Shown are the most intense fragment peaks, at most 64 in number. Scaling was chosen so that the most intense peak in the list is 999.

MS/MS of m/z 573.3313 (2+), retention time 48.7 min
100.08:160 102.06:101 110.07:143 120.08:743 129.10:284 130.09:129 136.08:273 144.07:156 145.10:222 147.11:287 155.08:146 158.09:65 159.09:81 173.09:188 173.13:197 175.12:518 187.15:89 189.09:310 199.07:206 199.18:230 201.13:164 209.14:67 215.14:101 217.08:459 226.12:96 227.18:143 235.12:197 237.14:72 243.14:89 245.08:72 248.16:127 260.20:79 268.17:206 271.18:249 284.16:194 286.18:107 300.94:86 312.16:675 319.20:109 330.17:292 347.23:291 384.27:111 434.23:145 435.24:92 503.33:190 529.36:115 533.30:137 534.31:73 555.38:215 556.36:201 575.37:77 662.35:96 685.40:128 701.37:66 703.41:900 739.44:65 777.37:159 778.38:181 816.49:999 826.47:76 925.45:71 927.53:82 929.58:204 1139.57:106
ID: DTIIEAGVSLK
ID confidence: high
Modified residues: none
Formula: C50H88N12O18
Monoisotopic mass: 1144.6340 Da
Precursor error: +12.3 ppm
Intensity explained: 52%
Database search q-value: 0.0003
From protein: Bifunctional protein GlmU (glmU, A0AAW9JRB1)
Residues: 272-282
Organism: Carnobacterium maltaromaticum
Neutral mass: 1144.648 Da
Explained peaks:
100.08 160 ?
102.06 101 E immonium
110.07 143 ?
120.08 743 ?
129.10 284 y1-H2O
130.09 129 y1-NH3
136.08 273 ?
144.07 156 ?
145.10 222 ?
147.11 287 y1
155.08 146 ?
158.09 65 ?
159.09 81 ?
173.09 188 ?
173.13 197 internal-SL-CO
175.12 518 ?
187.15 89 internal-TI-CO
189.09 310 a2
199.07 206 b2-H2O
199.18 230 internal-II-CO
201.13 164 internal-SL
209.14 67 ?
215.14 101 internal-TI
217.08 459 b2
226.12 96 ?
227.18 143 internal-II
235.12 197 ?
237.14 72 ?
243.14 89 internal-IE
245.08 72 ?
248.16 127 ?
260.20 79 y2
268.17 206 ?
271.18 249 ?
284.16 194 ?
286.18 107 ?
300.94 86 ?
312.16 675 b3-H2O
319.20 109 ?
330.17 292 b3
347.23 291 y3
384.27 111 ?
434.23 145 ?
435.24 92 ?
503.33 190 y5
529.36 115 ?
533.30 137 ?
534.31 73 ?
555.38 215 ?
556.36 201 y6-H2O
575.37 77 ?
662.35 96 ?
685.40 128 y7-H2O
701.37 66 ?
703.41 900 y7
739.44 65 ?
777.37 159 ?
778.38 181 ?
816.49 999 y8
826.47 76 ?
925.45 71 ?
927.53 82 ?
929.58 204 y9
1139.57 106 ?
Probably mixed in: ATAPHVTLFDEVDATK (3+, m/z 572.30): 173.09: b2; 248.16: y2; 319.20: y3; 434.23: y4; 533.30: y5; 777.37: y7

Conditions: Digestion protease: trypsin. Spectra from Q Exactive HF-X, fragmentation method HCD.